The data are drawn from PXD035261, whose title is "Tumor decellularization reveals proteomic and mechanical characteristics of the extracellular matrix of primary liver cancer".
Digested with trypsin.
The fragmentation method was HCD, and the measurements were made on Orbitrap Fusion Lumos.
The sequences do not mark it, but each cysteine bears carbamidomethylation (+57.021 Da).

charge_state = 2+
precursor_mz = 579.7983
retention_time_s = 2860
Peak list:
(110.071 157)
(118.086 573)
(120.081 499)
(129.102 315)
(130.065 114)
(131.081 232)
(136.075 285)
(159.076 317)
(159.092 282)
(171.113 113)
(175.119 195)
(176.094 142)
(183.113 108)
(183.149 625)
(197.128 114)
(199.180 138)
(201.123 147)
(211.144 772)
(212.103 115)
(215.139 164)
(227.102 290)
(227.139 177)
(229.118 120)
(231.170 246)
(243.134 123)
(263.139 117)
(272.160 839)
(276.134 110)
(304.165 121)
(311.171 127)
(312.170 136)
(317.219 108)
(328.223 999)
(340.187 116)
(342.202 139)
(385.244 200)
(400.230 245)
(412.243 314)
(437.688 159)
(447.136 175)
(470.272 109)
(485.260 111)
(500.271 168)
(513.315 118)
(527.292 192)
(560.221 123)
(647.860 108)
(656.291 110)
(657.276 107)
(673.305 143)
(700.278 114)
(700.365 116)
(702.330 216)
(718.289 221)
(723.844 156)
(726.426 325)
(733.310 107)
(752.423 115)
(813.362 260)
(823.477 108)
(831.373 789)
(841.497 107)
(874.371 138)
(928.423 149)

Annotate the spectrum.
118.09 (y(1)), 231.17 (y(2)), 328.22 (y(3)), 159.08 (b(2)), 272.16 (b(3)), 385.24 (b(4)), 500.27 (b(5)), 702.33 (b(7)), 831.37 (b(8)), 928.42 (b(9)), 813.36 (b(8)-H2O), 131.08 (a(2)), 340.19 (int(EPL)), 342.20 (int(LLD)), 447.14 (int(DSDE))

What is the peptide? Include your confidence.
SALLDSDEPLV (very strong, 99%)

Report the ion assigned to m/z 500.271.
The ion at m/z 500.271 is b(5), corresponding to the first 5 residues (SALLD), charge 1+.